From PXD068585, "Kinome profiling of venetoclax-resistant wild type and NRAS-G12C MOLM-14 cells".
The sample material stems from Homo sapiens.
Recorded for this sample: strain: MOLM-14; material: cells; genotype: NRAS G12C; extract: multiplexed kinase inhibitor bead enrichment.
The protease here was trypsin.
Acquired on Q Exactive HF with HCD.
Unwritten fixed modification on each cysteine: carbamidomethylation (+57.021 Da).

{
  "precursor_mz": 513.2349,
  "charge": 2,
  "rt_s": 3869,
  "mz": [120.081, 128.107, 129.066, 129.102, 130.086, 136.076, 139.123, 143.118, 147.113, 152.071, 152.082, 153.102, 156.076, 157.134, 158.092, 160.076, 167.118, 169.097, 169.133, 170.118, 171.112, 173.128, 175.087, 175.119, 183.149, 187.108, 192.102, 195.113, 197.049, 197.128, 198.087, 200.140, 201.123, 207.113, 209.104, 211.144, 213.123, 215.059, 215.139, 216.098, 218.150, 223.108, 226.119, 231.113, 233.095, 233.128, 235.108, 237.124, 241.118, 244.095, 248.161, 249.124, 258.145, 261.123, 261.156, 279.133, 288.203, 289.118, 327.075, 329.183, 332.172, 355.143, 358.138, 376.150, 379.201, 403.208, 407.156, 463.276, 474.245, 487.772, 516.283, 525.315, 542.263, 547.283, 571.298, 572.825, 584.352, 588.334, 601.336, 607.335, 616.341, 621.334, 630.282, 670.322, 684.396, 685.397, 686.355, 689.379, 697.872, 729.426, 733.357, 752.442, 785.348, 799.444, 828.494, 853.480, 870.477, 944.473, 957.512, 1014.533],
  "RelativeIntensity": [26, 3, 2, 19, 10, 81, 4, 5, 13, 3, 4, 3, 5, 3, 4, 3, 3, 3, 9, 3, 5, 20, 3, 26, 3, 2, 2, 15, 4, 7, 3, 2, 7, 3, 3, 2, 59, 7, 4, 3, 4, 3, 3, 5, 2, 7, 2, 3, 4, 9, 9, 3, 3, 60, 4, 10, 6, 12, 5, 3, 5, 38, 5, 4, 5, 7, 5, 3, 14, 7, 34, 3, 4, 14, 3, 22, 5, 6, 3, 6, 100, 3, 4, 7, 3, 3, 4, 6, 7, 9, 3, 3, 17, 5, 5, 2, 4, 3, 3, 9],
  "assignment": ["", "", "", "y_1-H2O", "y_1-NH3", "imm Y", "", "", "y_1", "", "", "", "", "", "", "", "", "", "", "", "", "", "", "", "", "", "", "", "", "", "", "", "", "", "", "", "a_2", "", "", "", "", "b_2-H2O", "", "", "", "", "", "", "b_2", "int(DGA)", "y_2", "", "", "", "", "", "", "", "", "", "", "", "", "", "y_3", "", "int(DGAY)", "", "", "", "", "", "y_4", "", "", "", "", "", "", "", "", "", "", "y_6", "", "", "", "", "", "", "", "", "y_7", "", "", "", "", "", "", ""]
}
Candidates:
1. [Delta:H(2)C(2)]-DVDGAYMTK	70%
Precursor neutral mass: 1024.455 Da